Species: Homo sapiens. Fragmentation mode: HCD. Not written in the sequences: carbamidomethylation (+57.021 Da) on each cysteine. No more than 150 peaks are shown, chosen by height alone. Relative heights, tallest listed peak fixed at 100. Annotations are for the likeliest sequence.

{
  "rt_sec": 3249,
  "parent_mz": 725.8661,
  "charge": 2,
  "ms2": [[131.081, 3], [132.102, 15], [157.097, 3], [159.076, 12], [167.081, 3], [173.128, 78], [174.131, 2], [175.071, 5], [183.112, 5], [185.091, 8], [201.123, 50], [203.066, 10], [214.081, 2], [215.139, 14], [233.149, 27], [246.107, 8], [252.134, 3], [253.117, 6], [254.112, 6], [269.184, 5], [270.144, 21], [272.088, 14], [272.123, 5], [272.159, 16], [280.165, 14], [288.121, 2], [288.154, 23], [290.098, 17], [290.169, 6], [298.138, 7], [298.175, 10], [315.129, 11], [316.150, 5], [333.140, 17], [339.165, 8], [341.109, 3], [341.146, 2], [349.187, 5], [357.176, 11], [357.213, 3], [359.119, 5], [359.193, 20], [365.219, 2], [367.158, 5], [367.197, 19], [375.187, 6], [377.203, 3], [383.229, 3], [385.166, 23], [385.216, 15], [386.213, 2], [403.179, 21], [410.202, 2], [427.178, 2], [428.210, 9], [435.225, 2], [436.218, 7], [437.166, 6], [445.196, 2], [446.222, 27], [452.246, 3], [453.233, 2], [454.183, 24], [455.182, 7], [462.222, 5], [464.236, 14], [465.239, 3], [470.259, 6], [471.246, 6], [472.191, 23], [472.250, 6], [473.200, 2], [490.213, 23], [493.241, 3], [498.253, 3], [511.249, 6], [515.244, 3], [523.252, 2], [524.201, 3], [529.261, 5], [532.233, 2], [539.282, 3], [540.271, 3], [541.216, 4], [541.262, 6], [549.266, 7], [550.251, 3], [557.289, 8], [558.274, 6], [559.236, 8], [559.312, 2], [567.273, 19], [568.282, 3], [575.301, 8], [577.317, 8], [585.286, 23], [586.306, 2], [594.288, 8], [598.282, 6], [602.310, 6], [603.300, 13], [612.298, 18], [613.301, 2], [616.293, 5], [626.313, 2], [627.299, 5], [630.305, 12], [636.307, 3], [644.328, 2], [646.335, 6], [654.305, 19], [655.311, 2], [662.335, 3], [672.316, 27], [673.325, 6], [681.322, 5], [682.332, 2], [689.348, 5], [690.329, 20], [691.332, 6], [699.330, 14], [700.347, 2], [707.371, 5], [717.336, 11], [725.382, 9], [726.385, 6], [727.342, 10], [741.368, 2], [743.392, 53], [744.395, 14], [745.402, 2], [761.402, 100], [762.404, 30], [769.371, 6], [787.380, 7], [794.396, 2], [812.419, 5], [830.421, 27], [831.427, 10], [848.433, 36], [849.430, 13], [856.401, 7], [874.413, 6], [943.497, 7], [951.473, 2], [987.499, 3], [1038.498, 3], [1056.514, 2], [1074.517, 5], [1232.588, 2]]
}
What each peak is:
131.081: GT-CO internal
132.102: y1+
157.097: SP-CO internal
159.076: GT internal
167.081: SP-H2O internal
173.128: a2+
174.131: a2+ M+1
175.071: SS internal
183.112: b2-H2O+
185.091: SP internal
201.123: b2+
203.066: SD internal
215.139: y2-H2O+
233.149: y2+
246.107: SGT internal
254.112: SPS-H2O internal
270.144: b3-H2O+
272.088: SDS-H2O internal
272.123: SPS internal
272.159: y3-H2O+
280.165: LSP-H2O internal
288.154: b3+
290.098: SDS internal
290.169: y3+
298.138: LSD-H2O internal
298.175: LSP internal
316.150: LSD internal
333.140: SSGT internal
359.193: y4-H2O+
375.187: a4+
377.203: y4+
403.179: b4+
446.222: y5-H2O+
462.222: a5+
464.236: y5+
465.239: y5+ M+1
490.213: b5+
529.261: PSLSSG internal
559.312: y6-H2O+
575.301: a6+
577.317: y6+
585.286: b6-H2O+
603.300: b6+
646.335: y7-H2O+
662.335: a7+
672.316: b7-H2O+
673.325: b7-H2O+ M+1
690.329: b7+
691.332: b7+ M+1
743.392: y8-H2O+
744.395: y8-H2O+ M+1
745.402: y8-H2O+ M+2
761.402: y8+
762.404: y8+ M+1
769.371: b8-H2O+
787.380: b8+
830.421: y9-H2O+
831.427: y9-H2O+ M+1
848.433: y9+
849.430: y9+ M+1
856.401: b9-H2O+
874.413: b9+
987.499: b10+
1056.514: b11-H2O+
1232.588: y13-H2O+
Shortlist:
#1 SLSDSLSPSLSSGTL [confident]
Formula: C60H103N15O26
Calculated mass: 1449.7199 Da
Precursor error: -1.5 ppm
Matched intensity: 65%
Bonds covered: 13 of 14
Organism: Homo sapiens
Precursor neutral mass: 1449.718 Da